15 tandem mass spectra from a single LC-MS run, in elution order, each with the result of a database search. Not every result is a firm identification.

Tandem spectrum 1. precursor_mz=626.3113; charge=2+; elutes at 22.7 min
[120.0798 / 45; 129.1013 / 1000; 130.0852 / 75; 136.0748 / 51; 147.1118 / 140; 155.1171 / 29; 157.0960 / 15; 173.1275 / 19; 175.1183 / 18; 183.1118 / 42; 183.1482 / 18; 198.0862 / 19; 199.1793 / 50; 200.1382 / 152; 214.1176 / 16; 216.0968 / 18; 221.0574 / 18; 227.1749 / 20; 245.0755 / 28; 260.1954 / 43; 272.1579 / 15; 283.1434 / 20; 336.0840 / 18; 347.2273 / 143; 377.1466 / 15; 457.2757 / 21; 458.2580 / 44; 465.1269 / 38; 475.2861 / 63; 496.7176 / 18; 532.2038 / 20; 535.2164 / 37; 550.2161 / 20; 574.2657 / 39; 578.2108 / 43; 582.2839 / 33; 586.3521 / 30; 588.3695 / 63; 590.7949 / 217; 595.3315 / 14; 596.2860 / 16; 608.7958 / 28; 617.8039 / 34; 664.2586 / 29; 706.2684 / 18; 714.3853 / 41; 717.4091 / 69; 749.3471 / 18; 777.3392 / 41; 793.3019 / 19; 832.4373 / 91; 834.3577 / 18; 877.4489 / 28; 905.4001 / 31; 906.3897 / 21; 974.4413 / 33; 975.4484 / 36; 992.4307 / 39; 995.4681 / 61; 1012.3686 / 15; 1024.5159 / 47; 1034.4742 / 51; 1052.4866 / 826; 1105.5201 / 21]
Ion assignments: [(147.1118, "y1"), (260.1954, "y2"), (347.2273, "y3"), (475.2861, "y4"), (588.3695, "y5"), (717.4091, "y6"), (832.4373, "y7"), (995.4681, "y8"), (1052.4866, "y9"), (590.7949, "y10++"), (200.1382, "b2"), (535.2164, "b5"), (664.2586, "b6"), (777.3392, "b7"), (905.4001, "b8"), (992.4307, "b9"), (496.7176, "b9++"), (1105.5201, "b10"), (129.1013, "y1-H2O"), (130.0852, "y1-NH3"), (457.2757, "y4-H2O"), (458.2580, "y4-NH3"), (1034.4742, "y9-H2O"), (582.2839, "y10-NH3++"), (183.1118, "b2-NH3"), (749.3471, "a7"), (617.8039, "precursor-NH3++"), (198.0862, "internal QS-H2O"), (216.0968, "internal QS"), (221.0574, "internal GM[+31.9898]"), (245.0755, "internal DE"), (336.0840, "internal GM[+31.9898]D"), (465.1269, "internal GM[+31.9898]DE")]
Match: AKGM[+31.9898]DELQSLK 90%
Explained intensity: 81%
Source protein: Peptidase family S9B, dipeptidylpeptidase IV domain protein (Fjoh_1419, A5FK22)
Observed mass: 1250.608 Da

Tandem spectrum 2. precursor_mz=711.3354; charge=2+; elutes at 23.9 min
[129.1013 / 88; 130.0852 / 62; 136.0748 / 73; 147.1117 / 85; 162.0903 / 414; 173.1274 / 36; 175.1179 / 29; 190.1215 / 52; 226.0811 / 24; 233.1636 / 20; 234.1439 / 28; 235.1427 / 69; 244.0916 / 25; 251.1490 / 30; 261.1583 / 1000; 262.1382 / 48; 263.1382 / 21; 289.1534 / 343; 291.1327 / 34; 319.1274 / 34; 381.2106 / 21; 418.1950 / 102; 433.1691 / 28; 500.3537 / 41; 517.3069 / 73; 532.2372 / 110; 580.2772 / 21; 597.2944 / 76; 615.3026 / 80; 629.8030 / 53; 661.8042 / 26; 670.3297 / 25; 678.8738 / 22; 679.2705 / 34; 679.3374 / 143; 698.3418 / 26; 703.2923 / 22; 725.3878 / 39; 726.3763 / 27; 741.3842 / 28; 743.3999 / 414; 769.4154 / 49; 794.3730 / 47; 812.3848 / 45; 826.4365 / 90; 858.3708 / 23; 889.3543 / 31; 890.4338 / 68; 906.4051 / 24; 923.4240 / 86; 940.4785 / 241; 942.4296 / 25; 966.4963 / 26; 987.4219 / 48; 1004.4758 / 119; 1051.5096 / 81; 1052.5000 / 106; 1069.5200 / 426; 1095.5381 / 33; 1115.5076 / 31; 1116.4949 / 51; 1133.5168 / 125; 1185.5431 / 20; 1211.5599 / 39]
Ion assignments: [(147.1117, "y1"), (262.1382, "y2"), (517.3069, "y4"), (743.3999, "y6"), (890.4338, "y7"), (1004.4758, "y8"), (1133.5168, "y9"), (289.1534, "b2"), (418.1950, "b3"), (532.2372, "b4"), (679.2705, "b5"), (129.1013, "y1-H2O"), (130.0852, "y1-NH3"), (725.3878, "y6-H2O"), (726.3763, "y6-NH3"), (826.4365, "y7-CH4SO"), (940.4785, "y8-CH4SO"), (1069.5200, "y9-CH4SO"), (1115.5076, "y9-H2O"), (1116.4949, "y9-NH3"), (1211.5599, "b10-CH4SO"), (261.1583, "a2"), (679.3374, "precursor-CH4SO++"), (226.0811, "internal EN-H2O"), (244.0916, "internal EN"), (597.2944, "internal PERVD"), (136.0748, "Y immonium")]
Match: [+26.0157]-VYENM[+15.9949]PERVDK 75% or something unlisted 25%
Observed mass: 1420.656 Da

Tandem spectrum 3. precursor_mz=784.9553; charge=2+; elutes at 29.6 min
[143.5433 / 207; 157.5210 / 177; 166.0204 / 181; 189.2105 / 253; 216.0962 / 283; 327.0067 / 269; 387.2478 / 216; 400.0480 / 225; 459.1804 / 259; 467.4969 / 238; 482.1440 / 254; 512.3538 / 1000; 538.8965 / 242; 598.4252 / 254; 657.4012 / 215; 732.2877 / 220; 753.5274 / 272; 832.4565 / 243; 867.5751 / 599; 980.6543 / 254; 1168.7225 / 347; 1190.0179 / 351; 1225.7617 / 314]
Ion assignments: [(512.3538, "y4"), (753.5274, "y6"), (867.5751, "y7"), (980.6543, "y8"), (1168.7225, "y10"), (1225.7617, "y11"), (216.0962, "b2")]
Match: TNQGTSINLKPIVR[+28.0313] 80% or something unlisted 20%
Observed mass: 1567.896 Da

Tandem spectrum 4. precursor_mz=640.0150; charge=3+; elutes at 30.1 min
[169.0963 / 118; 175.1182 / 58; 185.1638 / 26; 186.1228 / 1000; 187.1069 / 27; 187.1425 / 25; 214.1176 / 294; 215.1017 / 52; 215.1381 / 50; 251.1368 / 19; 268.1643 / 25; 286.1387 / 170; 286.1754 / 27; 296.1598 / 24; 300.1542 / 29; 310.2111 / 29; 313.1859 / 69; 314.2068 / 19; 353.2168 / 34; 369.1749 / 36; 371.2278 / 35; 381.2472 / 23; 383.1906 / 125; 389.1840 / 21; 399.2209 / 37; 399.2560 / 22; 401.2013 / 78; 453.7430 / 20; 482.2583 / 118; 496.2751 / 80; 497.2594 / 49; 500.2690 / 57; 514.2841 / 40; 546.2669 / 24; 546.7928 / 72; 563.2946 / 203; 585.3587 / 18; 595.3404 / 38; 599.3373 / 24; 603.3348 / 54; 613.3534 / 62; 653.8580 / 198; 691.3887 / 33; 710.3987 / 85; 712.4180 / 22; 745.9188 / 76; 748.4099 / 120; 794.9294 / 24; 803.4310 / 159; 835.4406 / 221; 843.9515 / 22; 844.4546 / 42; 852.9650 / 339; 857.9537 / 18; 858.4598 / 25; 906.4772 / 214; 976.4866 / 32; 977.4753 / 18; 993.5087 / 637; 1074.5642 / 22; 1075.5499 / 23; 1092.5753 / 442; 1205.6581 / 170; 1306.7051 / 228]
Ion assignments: [(175.1182, "y1"), (563.2946, "y4"), (691.3887, "y5"), (748.4099, "y6"), (835.4406, "y7"), (906.4772, "y8"), (453.7430, "y8++"), (993.5087, "y9"), (497.2594, "y9++"), (1092.5753, "y10"), (546.7928, "y10++"), (1205.6581, "y11"), (603.3348, "y11++"), (1306.7051, "y12"), (653.8580, "y12++"), (710.3987, "y13++"), (745.9188, "y14++"), (803.4310, "y15++"), (852.9650, "y16++"), (214.1176, "b2"), (313.1859, "b3"), (546.2669, "y4-NH3"), (976.4866, "y9-NH3"), (1074.5642, "y10-H2O"), (1075.5499, "y10-NH3"), (844.4546, "y16-NH3++"), (296.1598, "b3-NH3"), (186.1228, "a2"), (169.0963, "internal VS-H2O"), (187.1069, "internal VS"), (187.1425, "internal IT-CO"), (215.1017, "internal VD"), (215.1381, "internal IT"), (268.1643, "internal AIT-H2O"), (286.1387, "internal VDA"), (286.1754, "internal AIT"), (300.1542, "internal DAI"), (314.2068, "internal TLV"), (371.2278, "internal LVSA"), (389.1840, "internal KP[+15.9949]M[+15.9949]"), (399.2209, "internal VDAI"), (399.2560, "internal AITL"), (401.2013, "internal DAIT")]
Match: NVVDAITLVSASGKP[+15.9949]M[+15.9949]KR 70% or something unlisted 30%
Observed mass: 1917.023 Da

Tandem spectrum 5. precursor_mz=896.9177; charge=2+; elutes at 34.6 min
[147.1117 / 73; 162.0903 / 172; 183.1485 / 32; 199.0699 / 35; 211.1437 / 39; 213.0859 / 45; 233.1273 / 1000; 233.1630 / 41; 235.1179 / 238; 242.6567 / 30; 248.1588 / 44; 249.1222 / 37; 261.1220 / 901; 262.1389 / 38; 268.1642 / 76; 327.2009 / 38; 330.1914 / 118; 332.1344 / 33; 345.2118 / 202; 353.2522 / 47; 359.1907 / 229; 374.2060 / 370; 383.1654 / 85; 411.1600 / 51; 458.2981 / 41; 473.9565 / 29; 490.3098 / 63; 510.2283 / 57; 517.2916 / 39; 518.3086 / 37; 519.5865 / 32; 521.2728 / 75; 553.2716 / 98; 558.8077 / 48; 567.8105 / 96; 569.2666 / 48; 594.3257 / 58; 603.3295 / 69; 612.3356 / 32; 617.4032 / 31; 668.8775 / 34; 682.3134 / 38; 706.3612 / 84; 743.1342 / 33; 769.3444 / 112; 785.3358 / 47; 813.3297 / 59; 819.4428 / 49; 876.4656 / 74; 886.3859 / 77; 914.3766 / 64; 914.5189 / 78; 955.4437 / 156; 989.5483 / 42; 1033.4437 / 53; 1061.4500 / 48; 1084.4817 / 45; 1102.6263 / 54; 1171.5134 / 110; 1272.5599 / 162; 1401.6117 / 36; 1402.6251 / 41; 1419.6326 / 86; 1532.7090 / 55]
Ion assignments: [(147.1117, "y1"), (262.1389, "y2"), (359.1907, "y3"), (553.2716, "y5"), (682.3134, "y6"), (769.3444, "y7"), (955.4437, "y9"), (1084.4817, "y10"), (1171.5134, "y11"), (1272.5599, "y12"), (1419.6326, "y13"), (1532.7090, "y14"), (261.1220, "b2"), (374.2060, "b3"), (521.2728, "b4"), (1401.6117, "y13-H2O"), (233.1273, "a2"), (213.0859, "internal PD"), (235.1179, "internal HP"), (249.1222, "internal FT"), (411.1600, "internal SEGH"), (1402.6251, "y13-H2O M+1")]
Match: [+26.0157]-AYLFTSESVSEGHPDK 90%
Explained intensity: 62%
Source protein: S-adenosylmethionine synthase (metK, A5FJU1)
Observed mass: 1791.821 Da

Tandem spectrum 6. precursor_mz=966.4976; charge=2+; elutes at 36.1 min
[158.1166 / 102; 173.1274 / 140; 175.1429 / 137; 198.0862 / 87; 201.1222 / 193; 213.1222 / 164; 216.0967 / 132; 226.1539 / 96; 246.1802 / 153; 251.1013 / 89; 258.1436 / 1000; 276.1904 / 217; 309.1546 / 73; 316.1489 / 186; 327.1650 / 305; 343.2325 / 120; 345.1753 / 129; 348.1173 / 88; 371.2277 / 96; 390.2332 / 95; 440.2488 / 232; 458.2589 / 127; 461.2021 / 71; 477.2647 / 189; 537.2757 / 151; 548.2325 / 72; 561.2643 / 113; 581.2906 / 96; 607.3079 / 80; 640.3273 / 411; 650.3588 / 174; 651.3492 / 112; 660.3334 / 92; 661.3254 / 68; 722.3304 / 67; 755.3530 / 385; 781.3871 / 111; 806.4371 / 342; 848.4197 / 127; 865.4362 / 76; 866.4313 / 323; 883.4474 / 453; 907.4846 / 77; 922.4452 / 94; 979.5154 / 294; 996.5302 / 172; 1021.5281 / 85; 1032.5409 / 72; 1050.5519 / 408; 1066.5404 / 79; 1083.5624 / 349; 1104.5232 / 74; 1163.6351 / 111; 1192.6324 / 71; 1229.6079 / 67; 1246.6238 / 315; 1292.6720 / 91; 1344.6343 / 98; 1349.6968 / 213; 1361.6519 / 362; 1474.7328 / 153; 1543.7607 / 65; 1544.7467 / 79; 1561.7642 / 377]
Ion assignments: no assignments
Match: none found
Observed mass: 1930.981 Da

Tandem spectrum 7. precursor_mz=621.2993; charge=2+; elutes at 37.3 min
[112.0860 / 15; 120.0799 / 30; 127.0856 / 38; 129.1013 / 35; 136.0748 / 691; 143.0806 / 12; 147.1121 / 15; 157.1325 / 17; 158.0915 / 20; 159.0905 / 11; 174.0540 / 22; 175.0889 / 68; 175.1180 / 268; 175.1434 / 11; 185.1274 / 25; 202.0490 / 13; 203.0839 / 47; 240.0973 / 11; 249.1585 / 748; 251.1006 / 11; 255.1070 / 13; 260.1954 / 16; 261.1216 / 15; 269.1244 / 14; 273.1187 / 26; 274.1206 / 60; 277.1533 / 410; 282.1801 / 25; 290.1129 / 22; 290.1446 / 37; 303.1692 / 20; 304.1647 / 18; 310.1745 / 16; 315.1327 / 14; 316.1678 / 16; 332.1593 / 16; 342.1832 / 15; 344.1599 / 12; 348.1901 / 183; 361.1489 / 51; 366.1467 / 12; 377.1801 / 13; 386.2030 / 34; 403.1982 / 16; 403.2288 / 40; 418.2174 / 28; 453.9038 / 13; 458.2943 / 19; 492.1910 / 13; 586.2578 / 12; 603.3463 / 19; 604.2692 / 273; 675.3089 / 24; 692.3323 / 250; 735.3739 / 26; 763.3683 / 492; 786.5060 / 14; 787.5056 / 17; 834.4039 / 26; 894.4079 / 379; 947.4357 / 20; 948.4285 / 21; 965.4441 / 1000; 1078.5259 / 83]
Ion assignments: [(175.1180, "y1"), (290.1446, "y2"), (403.2288, "y3"), (692.3323, "y5"), (763.3683, "y6"), (894.4079, "y7"), (965.4441, "y8"), (1078.5259, "y9"), (277.1533, "b2"), (348.1901, "b3"), (158.0915, "y1-NH3"), (273.1187, "y2-NH3"), (386.2030, "y3-NH3"), (604.2692, "y4-NH3"), (675.3089, "y5-NH3"), (947.4357, "y8-H2O"), (249.1585, "a2"), (143.0806, "internal AA"), (157.1325, "internal LA-CO"), (175.0889, "internal AM-CO"), (185.1274, "internal LA"), (203.0839, "internal AM"), (274.1206, "internal AMA"), (290.1129, "internal AW[+31.9898]"), (304.1647, "internal W[+31.9898]L-CO"), (316.1678, "internal LAM"), (332.1593, "internal W[+31.9898]L"), (361.1489, "internal AAW[+31.9898]"), (403.1982, "internal AW[+31.9898]L"), (492.1910, "internal MAAW[+31.9898]"), (112.0860, "R-NH3 immonium"), (136.0748, "Y immonium"), (159.0905, "W immonium")]
Match: YLAMAAW[+31.9898]LDR 90%
Explained intensity: 91%
Source protein: Ferritin (Fjoh_0690, A5FM49)
Observed mass: 1240.584 Da

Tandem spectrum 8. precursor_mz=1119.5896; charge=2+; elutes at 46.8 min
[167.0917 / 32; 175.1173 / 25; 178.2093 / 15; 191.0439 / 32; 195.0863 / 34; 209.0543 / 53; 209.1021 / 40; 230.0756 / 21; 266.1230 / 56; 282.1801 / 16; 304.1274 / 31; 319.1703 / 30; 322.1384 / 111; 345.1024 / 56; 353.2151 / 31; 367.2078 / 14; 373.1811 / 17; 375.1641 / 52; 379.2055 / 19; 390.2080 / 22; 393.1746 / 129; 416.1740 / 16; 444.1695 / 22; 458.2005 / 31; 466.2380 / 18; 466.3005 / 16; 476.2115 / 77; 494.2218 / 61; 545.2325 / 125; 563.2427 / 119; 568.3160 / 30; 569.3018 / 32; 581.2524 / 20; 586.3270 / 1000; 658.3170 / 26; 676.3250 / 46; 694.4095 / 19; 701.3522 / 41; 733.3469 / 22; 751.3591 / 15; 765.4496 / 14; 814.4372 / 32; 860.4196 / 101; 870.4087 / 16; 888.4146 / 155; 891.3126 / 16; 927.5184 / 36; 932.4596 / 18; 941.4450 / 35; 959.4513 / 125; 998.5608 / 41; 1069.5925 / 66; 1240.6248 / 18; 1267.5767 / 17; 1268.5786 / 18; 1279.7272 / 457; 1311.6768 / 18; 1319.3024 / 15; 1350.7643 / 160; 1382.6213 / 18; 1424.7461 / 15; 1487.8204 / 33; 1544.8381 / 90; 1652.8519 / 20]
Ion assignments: [(175.1173, "y1"), (319.1703, "y3"), (390.2080, "y4"), (586.3270, "y6"), (701.3522, "y7"), (814.4372, "y8"), (927.5184, "y9"), (998.5608, "y10"), (1069.5925, "y11"), (1279.7272, "y13"), (1350.7643, "y14"), (1487.8204, "y15"), (1544.8381, "y16"), (209.0543, "b2"), (322.1384, "b3"), (393.1746, "b4"), (494.2218, "b5"), (581.2524, "b6"), (751.3591, "b8"), (888.4146, "b9"), (959.4513, "b10"), (1240.6248, "b13"), (1311.6768, "b14"), (1424.7461, "b15"), (1652.8519, "b17"), (373.1811, "y4-NH3"), (568.3160, "y6-H2O"), (569.3018, "y6-NH3"), (191.0439, "b2-H2O"), (304.1274, "b3-H2O"), (375.1641, "b4-H2O"), (476.2115, "b5-H2O"), (563.2427, "b6-H2O"), (676.3250, "b7-H2O"), (733.3469, "b8-H2O"), (870.4087, "b9-H2O"), (941.4450, "b10-H2O"), (860.4196, "a9"), (167.0917, "internal GH-CO"), (195.0863, "internal GH"), (209.1021, "internal HA"), (266.1230, "internal GHA"), (282.1801, "internal API"), (353.2151, "internal APIA"), (379.2055, "internal IGHA"), (466.3005, "internal PIAAL")]
Match: EGIATSIGHAPIAALIDPVAGSR + a sodium ion in place of a proton (+21.982 Da) (site open) 90%
Source protein: Phosphoribosylformylglycinamidine synthase (purL, A5FAQ1)
Observed mass: 2237.165 Da

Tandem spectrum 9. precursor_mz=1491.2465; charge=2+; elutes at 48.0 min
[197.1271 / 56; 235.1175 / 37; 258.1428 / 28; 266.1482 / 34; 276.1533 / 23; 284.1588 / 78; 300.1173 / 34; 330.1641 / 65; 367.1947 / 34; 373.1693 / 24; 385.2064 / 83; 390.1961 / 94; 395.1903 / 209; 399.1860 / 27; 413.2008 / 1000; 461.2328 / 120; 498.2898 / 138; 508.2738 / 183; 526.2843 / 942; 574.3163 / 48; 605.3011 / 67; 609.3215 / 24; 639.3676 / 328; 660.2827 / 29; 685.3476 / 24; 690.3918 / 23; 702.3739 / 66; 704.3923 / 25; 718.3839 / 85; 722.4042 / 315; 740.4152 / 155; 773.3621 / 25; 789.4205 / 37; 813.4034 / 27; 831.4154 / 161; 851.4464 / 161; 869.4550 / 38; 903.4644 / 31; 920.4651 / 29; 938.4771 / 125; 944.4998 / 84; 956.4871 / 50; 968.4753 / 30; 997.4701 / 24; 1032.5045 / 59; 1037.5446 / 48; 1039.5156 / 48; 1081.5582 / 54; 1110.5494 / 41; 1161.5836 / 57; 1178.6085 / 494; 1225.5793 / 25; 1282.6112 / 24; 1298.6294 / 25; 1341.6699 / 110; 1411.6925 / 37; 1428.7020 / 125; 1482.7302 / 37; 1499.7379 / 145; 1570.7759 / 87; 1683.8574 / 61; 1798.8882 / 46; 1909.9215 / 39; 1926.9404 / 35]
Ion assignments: [(276.1533, "y2"), (390.1961, "y3"), (461.2328, "y4"), (574.3163, "y5"), (702.3739, "y6"), (831.4154, "y7"), (944.4998, "y8"), (1081.5582, "y9"), (1178.6085, "y10"), (1341.6699, "y11"), (1428.7020, "y12"), (1499.7379, "y13"), (1570.7759, "y14"), (1683.8574, "y15"), (1798.8882, "y16"), (1926.9404, "y17"), (197.1271, "b2"), (284.1588, "b3"), (413.2008, "b4"), (526.2843, "b5"), (639.3676, "b6"), (740.4152, "b7"), (869.4550, "b8"), (956.4871, "b9"), (1298.6294, "b12"), (258.1428, "y2-H2O"), (373.1693, "y3-NH3"), (685.3476, "y6-NH3"), (813.4034, "y7-H2O"), (1161.5836, "y10-NH3"), (1909.9215, "y17-NH3"), (266.1482, "b3-H2O"), (395.1903, "b4-H2O"), (508.2738, "b5-H2O"), (722.4042, "b7-H2O"), (851.4464, "b8-H2O"), (938.4771, "b9-H2O"), (1037.5446, "b10-H2O"), (385.2064, "a4"), (498.2898, "a5"), (1482.7302, "precursor-NH3++"), (235.1175, "internal PH"), (330.1641, "internal SEL"), (605.3011, "internal PHIEQ"), (718.3839, "internal PHIEQI")]
Match: [+26.0157]-LGSELLTESVQDLAASYPHIEQIANEK 90%
Explained intensity: 91%
Source protein: FAD-dependent pyridine nucleotide-disulphide oxidoreductase (Fjoh_0526, A5FMK6)
Observed mass: 2980.478 Da

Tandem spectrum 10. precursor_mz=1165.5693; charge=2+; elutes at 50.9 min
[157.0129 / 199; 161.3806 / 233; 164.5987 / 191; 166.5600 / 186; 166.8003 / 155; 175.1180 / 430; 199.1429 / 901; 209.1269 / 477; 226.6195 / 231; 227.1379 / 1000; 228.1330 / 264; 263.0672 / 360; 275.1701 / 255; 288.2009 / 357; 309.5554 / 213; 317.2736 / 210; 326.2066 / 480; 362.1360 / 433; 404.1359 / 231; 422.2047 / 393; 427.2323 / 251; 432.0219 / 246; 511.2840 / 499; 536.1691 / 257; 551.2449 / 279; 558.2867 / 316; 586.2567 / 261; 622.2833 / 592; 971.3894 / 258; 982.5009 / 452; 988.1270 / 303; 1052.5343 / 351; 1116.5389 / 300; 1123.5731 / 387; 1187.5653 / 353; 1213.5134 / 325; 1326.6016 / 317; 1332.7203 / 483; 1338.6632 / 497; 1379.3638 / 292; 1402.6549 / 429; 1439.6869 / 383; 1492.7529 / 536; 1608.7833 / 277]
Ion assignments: [(275.1701, "y3"), (422.2047, "y4"), (551.2449, "y5"), (622.2833, "y6"), (1116.5389, "y10"), (1187.5653, "y11"), (1402.6549, "y14"), (227.1379, "b2"), (326.2066, "b3"), (511.2840, "b5"), (558.2867, "y6-CH4SO"), (1052.5343, "y10-CH4SO"), (1123.5731, "y11-CH4SO"), (1338.6632, "y14-CH4SO"), (1608.7833, "y17-CH4SO"), (209.1269, "b2-H2O"), (199.1429, "a2")]
Match: [+42.0106]-AIVQGFGNVGSAAAFYLAEM[+15.9949]GAK 40% or something unlisted 60%
Observed mass: 2329.124 Da

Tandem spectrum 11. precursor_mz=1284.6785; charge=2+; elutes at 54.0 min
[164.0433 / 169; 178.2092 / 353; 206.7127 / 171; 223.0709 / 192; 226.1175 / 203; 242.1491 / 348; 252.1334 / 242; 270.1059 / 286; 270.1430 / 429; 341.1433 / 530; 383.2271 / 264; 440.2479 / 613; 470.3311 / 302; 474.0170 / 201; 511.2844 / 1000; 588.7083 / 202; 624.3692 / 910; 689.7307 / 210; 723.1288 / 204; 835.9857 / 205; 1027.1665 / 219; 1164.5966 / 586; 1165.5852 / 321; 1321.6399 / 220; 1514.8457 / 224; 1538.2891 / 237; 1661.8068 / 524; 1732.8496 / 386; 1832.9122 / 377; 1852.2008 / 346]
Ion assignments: [(1164.5966, "y10"), (1661.8068, "y15"), (1732.8496, "y16"), (270.1430, "b2"), (383.2271, "b3"), (440.2479, "b4"), (511.2844, "b5"), (624.3692, "b6"), (252.1334, "b2-H2O"), (242.1491, "a2")]
Match: [+42.0106]-NIIGALLVAPADVDSPEHTPDIIR 40% or something unlisted 60%
Observed mass: 2567.342 Da

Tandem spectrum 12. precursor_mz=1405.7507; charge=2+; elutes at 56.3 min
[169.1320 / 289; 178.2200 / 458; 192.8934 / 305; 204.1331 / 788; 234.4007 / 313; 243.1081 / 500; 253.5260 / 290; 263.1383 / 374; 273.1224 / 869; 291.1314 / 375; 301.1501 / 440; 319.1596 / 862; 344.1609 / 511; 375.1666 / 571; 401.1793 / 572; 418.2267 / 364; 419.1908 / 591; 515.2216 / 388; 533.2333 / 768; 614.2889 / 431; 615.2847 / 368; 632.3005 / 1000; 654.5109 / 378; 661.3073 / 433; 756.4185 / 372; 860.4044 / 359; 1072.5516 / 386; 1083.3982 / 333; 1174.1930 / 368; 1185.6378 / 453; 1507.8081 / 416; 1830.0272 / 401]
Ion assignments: [(204.1331, "y2"), (319.1596, "y3"), (418.2267, "y4"), (661.3073, "y6"), (1072.5516, "y10"), (1185.6378, "y11"), (1830.0272, "y17"), (291.1314, "b2"), (419.1908, "b3"), (533.2333, "b4"), (632.3005, "b5"), (301.1501, "y3-H2O"), (273.1224, "b2-H2O"), (401.1793, "b3-H2O"), (515.2216, "b4-H2O"), (614.2889, "b5-H2O"), (263.1383, "a2"), (243.1081, "internal QN")]
Match: [+42.0106]-TFQNVSVYPLIAHILGLQIDQVDGK 40% or something unlisted 60%
Observed mass: 2809.487 Da

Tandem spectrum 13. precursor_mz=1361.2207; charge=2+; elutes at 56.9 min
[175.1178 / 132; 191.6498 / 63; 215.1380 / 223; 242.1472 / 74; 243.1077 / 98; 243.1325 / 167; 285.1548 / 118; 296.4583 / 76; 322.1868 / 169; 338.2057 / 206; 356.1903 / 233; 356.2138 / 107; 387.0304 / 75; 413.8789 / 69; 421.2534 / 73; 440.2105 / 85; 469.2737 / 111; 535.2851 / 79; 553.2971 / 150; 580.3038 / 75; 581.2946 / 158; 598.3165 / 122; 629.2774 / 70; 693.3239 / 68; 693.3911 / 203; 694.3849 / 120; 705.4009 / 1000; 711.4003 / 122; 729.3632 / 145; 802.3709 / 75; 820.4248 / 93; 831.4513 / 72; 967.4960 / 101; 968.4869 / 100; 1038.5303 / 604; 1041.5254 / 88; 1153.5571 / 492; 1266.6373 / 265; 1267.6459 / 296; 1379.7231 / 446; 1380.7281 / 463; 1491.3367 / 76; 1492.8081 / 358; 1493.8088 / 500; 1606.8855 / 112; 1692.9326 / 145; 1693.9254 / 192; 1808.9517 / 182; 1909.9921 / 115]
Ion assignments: [(175.1178, "y1"), (322.1868, "y2"), (421.2534, "y3"), (705.4009, "y6"), (820.4248, "y7"), (967.4960, "y8"), (1038.5303, "y9"), (1153.5571, "y10"), (1266.6373, "y11"), (1379.7231, "y12"), (1492.8081, "y13"), (1692.9326, "y15"), (243.1325, "b2"), (356.2138, "b3"), (598.3165, "b6"), (711.4003, "b7"), (338.2057, "b3-H2O"), (580.3038, "b6-H2O"), (581.2946, "b6-NH3"), (693.3911, "b7-H2O"), (215.1380, "a2"), (242.1472, "internal LAG"), (243.1077, "internal AGN"), (285.1548, "internal GNI"), (356.1903, "internal LAGN"), (1267.6459, "y11 M+1"), (1380.7281, "y12 M+1"), (1493.8088, "y13 M+1"), (1693.9254, "y15 M+1")]
Match: EILAGNITTDSIILLDAFDGNLVFR via the M+1 peak 99%
Explained intensity: 79%
Source protein: Chaperone protein ClpB (clpB, A5FED1)
Observed mass: 2720.427 Da (M+1 peak)

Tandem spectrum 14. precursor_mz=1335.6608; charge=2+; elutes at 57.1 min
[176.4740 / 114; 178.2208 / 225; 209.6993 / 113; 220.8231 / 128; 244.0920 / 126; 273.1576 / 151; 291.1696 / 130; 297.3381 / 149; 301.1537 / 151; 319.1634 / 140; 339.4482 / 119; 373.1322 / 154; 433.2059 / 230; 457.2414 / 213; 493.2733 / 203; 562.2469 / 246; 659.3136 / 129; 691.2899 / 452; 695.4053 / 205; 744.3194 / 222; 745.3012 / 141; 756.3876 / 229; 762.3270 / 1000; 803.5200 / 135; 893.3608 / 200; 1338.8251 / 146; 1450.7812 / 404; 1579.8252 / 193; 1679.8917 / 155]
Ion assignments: [(457.2414, "y3"), (756.3876, "y6"), (1450.7812, "y14"), (1579.8252, "y15"), (319.1634, "b2"), (433.2059, "b3"), (562.2469, "b4"), (691.2899, "b5"), (762.3270, "b6"), (893.3608, "b7"), (301.1537, "b2-H2O"), (744.3194, "b6-H2O"), (745.3012, "b6-NH3"), (291.1696, "a2"), (244.0920, "internal NE"), (373.1322, "internal NEE")]
Match: [+42.0106]-LYNEEAMVVEPAGALTIAALDFYK 40% or something unlisted 60%
Observed mass: 2669.307 Da

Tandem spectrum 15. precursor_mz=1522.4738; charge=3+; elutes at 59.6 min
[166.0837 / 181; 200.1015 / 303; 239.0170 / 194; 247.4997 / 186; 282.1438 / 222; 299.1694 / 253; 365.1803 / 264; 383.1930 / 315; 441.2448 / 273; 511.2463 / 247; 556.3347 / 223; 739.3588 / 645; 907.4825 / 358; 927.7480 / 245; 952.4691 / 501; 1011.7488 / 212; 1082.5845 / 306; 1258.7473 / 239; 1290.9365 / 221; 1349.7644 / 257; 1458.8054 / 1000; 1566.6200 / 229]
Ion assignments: [(907.4825, "y8"), (1458.8054, "y13"), (1349.7644, "y24++"), (200.1015, "b2"), (299.1694, "b3"), (1082.5845, "b10"), (282.1438, "b3-NH3"), (383.1930, "b4-NH3"), (511.2463, "b5-H2O"), (739.3588, "b7-NH3"), (952.4691, "b9-NH3"), (441.2448, "internal NLNV")]
Match: QAVTENLNVLDYETYITVTDLILENKIPDLLIAYNDILAK via the M+1 peak 60% or something unlisted 40%
Observed mass: 4564.400 Da (M+1 peak)

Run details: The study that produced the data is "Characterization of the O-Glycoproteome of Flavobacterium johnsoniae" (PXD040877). Biological source: Flavobacterium johnsoniae UW101. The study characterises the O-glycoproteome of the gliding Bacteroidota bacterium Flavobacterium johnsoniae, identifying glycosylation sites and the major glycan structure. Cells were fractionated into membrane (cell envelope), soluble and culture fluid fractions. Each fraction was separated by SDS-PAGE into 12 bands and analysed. Recorded for this sample: strain: UW101; material: soluble fraction; extract: SDS-PAGE gel bands, trypsin digest. The digest was prepared with trypsin. Instrument used: Orbitrap Fusion Lumos.